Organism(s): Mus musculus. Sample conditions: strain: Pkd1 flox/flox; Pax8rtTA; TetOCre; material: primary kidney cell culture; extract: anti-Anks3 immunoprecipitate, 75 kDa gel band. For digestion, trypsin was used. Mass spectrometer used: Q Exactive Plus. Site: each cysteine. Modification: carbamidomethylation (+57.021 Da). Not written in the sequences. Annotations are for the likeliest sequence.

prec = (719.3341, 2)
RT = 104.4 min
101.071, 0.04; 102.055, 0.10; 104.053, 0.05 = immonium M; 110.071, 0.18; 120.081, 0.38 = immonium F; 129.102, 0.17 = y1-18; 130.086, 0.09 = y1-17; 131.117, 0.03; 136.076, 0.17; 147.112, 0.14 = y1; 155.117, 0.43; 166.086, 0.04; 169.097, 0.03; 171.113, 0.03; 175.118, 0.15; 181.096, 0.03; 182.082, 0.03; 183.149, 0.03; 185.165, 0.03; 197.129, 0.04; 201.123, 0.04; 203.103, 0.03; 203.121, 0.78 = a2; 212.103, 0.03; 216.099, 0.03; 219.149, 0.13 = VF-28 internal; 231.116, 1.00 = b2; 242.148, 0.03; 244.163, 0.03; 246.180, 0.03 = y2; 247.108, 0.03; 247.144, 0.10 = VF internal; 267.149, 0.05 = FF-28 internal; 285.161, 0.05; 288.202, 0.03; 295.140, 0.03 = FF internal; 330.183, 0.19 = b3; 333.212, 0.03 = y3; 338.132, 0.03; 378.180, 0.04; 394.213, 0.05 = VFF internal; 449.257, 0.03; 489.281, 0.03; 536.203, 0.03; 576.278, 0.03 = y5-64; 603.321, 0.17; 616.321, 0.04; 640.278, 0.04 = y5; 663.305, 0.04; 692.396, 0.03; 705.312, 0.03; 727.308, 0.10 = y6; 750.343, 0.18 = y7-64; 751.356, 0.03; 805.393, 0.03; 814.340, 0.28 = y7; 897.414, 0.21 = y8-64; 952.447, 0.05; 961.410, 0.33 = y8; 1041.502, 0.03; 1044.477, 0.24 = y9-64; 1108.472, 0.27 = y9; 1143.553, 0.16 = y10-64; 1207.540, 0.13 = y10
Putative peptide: VMVFFSSCM(+15.99)SVK
Confidence in the match: firm
Modified residues: oxidation on M9
Formula: C63H100N14O18S3
Mass error: +2.4 ppm
Intensity explained: 70%
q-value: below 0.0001
Source protein: ATP-dependent RNA helicase DDX18 (Ddx18, Q8K363)
Species: Mus musculus